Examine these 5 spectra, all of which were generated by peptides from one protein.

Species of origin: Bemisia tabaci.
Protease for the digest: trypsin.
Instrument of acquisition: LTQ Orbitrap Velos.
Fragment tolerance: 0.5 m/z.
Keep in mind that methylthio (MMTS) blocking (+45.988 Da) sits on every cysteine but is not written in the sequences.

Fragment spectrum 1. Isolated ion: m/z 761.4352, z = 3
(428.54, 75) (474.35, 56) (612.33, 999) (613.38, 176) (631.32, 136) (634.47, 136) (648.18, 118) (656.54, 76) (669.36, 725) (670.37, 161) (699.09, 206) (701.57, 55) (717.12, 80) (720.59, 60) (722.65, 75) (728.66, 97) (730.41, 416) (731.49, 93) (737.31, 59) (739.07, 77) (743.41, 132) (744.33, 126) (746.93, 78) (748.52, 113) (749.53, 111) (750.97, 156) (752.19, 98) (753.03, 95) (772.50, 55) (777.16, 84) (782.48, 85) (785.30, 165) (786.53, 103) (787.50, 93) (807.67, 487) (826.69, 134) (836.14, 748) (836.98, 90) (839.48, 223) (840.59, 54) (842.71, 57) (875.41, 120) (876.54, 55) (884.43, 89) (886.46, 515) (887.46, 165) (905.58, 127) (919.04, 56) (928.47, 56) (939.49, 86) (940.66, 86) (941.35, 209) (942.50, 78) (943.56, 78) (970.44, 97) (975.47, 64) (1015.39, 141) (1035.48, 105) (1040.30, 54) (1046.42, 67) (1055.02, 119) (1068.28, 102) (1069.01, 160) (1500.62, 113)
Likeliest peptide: LVAYAIVGVEPSIMGIGPSPAIK - firm, 99%
Fragment ions: y6 = 612.33; b6 = 631.32; y13++ = 634.47; y7 = 669.36; y7 iso1 = 670.37; y14++ = 699.09; b14++ = 722.65; b7 = 730.41; b7 iso1 = 731.49; y15++ = 748.52; b15++ = 750.97; y16++ = 777.16; y8 = 782.48; b16++ = 807.67; y17++ = 826.69; b17++ = 836.14; y9 = 839.48; y9 iso1 = 840.59; b18-H2O++ = 875.41; b18++ = 884.43; b9 = 886.46; b9 iso1 = 887.46; b19++ = 928.47; y10 = 970.44; y21++ = 1035.48; b22++ = 1069.01

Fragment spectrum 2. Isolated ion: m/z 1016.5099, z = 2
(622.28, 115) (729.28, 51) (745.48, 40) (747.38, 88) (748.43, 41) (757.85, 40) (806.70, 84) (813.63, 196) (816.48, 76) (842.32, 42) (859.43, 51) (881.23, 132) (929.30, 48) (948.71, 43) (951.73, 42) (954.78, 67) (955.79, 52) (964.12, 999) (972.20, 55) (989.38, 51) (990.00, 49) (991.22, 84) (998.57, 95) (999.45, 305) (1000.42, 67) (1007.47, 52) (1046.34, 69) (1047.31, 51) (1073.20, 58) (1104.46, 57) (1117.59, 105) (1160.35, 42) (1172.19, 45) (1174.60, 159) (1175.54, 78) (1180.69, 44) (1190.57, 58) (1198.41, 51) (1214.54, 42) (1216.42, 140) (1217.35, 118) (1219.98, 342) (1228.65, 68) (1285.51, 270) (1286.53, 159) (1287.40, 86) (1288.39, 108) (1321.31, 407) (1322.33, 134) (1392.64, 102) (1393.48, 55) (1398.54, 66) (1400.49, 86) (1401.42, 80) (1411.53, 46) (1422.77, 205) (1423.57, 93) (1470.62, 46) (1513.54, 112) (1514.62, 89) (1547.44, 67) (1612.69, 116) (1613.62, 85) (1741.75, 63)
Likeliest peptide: LGVGSACIGGGQGIALLVENAS - firm, 99%
Fragment ions: b8-H2O = 729.28; y7 = 745.48; b8 = 747.38; b8 iso1 = 748.43; y8 = 816.48; y9 = 929.30; p-H2O++ = 1007.47; b12 = 1046.34; b12 iso1 = 1047.31; b14-H2O = 1198.41; b14 = 1216.42; b14 iso1 = 1217.35; y13 = 1228.65; y14 = 1285.51; y14 iso1 = 1286.53; y15 = 1398.54; b16 = 1400.49; b16 iso1 = 1401.42; b17 = 1513.54; b17 iso1 = 1514.62; b18 = 1612.69; b18 iso1 = 1613.62; b19 = 1741.75

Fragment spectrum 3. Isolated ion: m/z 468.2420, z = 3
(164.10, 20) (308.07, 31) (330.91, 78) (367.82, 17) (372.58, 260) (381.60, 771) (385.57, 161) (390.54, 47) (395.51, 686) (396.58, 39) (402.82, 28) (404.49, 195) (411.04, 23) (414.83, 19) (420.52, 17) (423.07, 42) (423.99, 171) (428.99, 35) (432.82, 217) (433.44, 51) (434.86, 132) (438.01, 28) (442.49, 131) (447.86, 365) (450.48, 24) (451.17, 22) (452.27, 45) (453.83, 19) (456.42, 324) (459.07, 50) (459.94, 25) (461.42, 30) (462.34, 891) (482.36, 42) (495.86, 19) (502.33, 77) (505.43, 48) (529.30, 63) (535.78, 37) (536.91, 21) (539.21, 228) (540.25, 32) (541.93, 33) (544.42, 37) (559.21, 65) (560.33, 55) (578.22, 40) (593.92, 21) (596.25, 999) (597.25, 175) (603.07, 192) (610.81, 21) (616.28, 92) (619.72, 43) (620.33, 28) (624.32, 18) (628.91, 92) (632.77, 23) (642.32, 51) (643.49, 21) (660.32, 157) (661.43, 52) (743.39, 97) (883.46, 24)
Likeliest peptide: RTPFGTFGGSFTK - firm, 99%
Fragment ions: y7++ = 372.58; b7-H2O++ or y3 = 395.51; b7++ = 404.49; b8-H2O++ = 423.99; b8++ = 432.82; y9-H2O++ = 442.49; y9++ = 451.17; b9++ = 461.42; p-H2O+++ = 462.34; y4 = 482.36; b4 = 502.33; y5 = 539.21; y5 iso1 = 540.25; b5 = 559.21; y6 = 596.25; y6 iso1 = 597.25; b12++ = 628.91; b6-H2O = 642.32; b6-H2O iso1 = 643.49; b6 = 660.32; b6 iso1 = 661.43; y7 = 743.39

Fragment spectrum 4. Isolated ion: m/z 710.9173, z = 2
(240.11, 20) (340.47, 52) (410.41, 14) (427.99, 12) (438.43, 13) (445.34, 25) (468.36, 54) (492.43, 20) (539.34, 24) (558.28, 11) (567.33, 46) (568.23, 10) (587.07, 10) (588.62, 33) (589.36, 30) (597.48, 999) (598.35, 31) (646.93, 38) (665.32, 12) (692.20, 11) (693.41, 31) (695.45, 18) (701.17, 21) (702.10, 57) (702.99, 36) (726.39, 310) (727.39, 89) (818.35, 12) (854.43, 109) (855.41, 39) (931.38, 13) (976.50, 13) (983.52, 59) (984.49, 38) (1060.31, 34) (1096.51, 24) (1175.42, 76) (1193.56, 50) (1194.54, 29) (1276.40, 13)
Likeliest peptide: AGVPIEKPALGVNR - firm, 99%
Fragment ions: y4 = 445.34; y9++ = 492.43; a6 = 539.34; y5 = 558.28; b6 = 567.33; b6 iso1 = 568.23; y11++ = 597.48; y12++ = 646.93; b7 = 695.45; p-H2O++ = 702.10; y7 = 726.39; y7 iso1 = 727.39; y8 = 854.43; y8 iso1 = 855.41; b10 = 976.50; y9 = 983.52; y9 iso1 = 984.49; y10 = 1096.51; y11 = 1193.56; y11 iso1 = 1194.54

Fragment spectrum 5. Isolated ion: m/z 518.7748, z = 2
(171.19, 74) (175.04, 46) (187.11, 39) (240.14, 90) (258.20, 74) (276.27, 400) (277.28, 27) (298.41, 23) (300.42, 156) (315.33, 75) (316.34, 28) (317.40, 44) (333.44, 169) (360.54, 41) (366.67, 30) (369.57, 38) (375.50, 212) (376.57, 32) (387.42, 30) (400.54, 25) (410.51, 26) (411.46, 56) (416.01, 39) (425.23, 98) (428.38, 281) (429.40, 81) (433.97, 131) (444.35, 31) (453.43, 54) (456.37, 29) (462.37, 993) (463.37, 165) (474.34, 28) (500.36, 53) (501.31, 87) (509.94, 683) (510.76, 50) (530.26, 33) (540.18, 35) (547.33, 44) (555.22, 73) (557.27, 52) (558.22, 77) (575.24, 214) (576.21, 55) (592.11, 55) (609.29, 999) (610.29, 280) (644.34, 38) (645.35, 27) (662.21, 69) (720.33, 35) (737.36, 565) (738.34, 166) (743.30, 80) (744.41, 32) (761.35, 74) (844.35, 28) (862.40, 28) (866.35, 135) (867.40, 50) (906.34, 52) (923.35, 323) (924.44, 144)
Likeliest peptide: LGEQFSVTR - firm, 99%
Fragment ions: b2 = 171.19; y1 = 175.04; y2-H2O = 258.20; y2 = 276.27; b3 = 300.42; y3 = 375.50; y3 iso1 = 376.57; b4 = 428.38; b4 iso1 = 429.40; y7++ = 433.97; y4-H2O = 444.35; y4 = 462.37; y4 iso1 = 463.37; p-H2O++ = 509.94; b5-H2O = 557.27; b5-NH3 = 558.22; b5 = 575.24; b5 iso1 = 576.21; y5 = 609.29; y5 iso1 = 610.29; b6-H2O = 644.34; b6 = 662.21; y6-NH3 = 720.33; y6 = 737.36; y6 iso1 = 738.34; b7-H2O = 743.30; b7 = 761.35; b8 = 862.40; y7 = 866.35; y7 iso1 = 867.40; y8 = 923.35; y8 iso1 = 924.44

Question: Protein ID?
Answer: 3-ketoacyl-CoA thiolase, mitochondrial (BEMITA_LOCUS1918, A0A9P0A1J3).

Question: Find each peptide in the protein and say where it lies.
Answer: RTPFGTFGGSFTK (15-27), AGVPIEKPALGVNR (79-92), LGEQFSVTR (170-178), LVAYAIVGVEPSIMGIGPSPAIK (281-303), LGVGSACIGGGQGIALLVENAS (378-399).

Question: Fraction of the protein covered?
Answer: Covered: 81 of 399 residues = 20%.